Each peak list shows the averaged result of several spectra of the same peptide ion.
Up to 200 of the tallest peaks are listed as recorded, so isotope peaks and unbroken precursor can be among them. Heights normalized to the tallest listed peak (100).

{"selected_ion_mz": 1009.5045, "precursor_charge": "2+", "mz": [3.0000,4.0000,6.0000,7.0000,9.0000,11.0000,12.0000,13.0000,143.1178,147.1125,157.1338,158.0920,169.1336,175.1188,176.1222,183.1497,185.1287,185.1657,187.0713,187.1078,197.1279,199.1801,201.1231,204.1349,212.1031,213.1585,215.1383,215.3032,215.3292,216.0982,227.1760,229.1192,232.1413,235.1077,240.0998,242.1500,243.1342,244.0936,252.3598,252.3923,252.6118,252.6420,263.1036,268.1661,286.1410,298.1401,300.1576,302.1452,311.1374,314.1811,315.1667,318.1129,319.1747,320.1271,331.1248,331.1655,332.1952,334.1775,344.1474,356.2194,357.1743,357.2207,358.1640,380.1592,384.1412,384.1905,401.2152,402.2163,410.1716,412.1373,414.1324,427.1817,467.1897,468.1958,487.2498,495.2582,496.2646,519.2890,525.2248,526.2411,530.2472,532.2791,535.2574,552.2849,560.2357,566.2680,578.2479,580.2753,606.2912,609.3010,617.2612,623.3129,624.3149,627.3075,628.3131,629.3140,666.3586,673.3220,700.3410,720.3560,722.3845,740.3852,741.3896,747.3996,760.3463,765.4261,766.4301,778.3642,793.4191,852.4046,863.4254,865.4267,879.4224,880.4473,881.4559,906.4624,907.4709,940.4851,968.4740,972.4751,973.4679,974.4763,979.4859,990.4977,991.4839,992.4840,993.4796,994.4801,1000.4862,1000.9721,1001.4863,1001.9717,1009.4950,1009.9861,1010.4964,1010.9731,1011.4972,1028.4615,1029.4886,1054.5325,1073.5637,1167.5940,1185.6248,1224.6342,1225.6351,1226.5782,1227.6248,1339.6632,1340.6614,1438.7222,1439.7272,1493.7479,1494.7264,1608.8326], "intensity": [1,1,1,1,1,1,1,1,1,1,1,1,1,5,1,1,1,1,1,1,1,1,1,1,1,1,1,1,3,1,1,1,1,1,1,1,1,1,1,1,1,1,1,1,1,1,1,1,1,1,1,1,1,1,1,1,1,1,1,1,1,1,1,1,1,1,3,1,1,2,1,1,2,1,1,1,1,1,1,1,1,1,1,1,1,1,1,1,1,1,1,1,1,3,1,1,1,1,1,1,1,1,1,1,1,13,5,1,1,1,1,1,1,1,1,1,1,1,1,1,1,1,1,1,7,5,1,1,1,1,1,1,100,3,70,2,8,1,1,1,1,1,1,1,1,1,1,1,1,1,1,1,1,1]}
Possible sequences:
1) DFFGLVDGLNFAVQYQGK | 99%
PTMs: none; Share of listed intensity explained: 41%; Bond coverage: 15 of 17; Source protein: Outer membrane porin C (ompC, P06996); Residues: 156-173; Organism: Escherichia coli; Order not fixed by the main ion series: D1-F2, G8-L9
Identified fragments: y1 +K = 147.1125 | y2 +G = 204.1349 | y3 +Q = 332.1952 | y4 +Y = 495.2582 | y5 +Q = 623.3129 | y6 +V = 722.3845 | y7 +A = 793.4191 | y8 +F = 940.4851 | y9 +N = 1054.5325 | y11 +GL = 1224.6342 | y12 +D = 1339.6632 | y13 +V = 1438.7222 | y15 +GL = 1608.8326 | b2 +DF = 263.1036 | b3 +F = 410.1716 | b4 +G = 467.1897 | b5 +L = 580.2753 | y2-NH3 = 187.1078 | y3-H2O = 314.1811 | y3-NH3 = 315.1667 | y5-NH3 = 606.2912 | a2 = 235.1077 | a5 = 552.2849 | precursor-H2O^2 = 1000.4862 | precursor^2 = 1009.4950 | b4 isotope = 468.1958 | y4 isotope = 496.2646 | y5 isotope = 624.3149 | precursor-H2O^2 isotope = 1000.9721 | precursor-H2O^2 2nd isotope = 1001.4863 | precursor-H2O^2 3rd isotope = 1001.9717 | precursor^2 isotope = 1009.9861 | y11 isotope = 1225.6351 | y12 isotope = 1340.6614 | y13 isotope = 1439.7272

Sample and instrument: organism=Escherichia coli. Fragmentation technique: HCD.